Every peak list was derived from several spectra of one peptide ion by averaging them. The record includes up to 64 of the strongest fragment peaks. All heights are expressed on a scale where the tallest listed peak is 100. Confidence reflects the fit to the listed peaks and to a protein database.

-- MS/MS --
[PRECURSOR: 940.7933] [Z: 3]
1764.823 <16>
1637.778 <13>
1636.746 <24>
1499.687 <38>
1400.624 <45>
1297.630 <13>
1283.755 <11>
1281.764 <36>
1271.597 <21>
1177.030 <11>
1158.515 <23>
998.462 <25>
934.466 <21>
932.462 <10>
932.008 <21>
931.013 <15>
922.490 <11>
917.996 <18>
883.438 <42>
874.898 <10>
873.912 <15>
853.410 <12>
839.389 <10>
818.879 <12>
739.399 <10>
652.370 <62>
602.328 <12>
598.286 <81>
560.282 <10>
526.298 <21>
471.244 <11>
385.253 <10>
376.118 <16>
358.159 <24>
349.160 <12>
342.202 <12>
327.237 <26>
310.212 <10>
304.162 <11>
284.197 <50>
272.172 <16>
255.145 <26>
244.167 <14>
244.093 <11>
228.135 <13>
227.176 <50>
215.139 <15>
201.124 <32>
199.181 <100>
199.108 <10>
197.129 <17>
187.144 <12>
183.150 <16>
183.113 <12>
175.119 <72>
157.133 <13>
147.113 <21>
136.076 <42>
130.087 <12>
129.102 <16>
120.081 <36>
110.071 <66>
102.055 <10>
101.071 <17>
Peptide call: LIGALLEDMVQ[Deamidated]HVELC[Carbamidomethyl]DSGHQAVER
Probability correct: 99%
PTMs: deamidation on Q11 and carbamidomethylation on C16; Chemical formula: C119H194N34O41S2; Theoretical neutral mass: 2819.3582 Da; Share of listed intensity explained: 45%; Species: Escherichia coli
Fragment matches: y1 at 175.119, y2 at 304.162, y5 at 602.328, y8 at 883.438, y9 at 998.462, y11 at 1271.597, y12 at 1400.624, y13 at 1499.687, y14 at 1636.746, y14 2+ at 818.879, y20 2+ at 1177.030, b2 at 227.176, b3 at 284.197, y15-NH3 2+ at 874.898, a2 at 199.181, internal-VEL at 342.202, internal-LED at 358.159, internal-EDM at 376.118, internal-LLED at 471.244, Q immonium at 101.071, E immonium at 102.055, H immonium at 110.071

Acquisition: The origin of the sample is Escherichia coli. Which fragmentation method? HCD.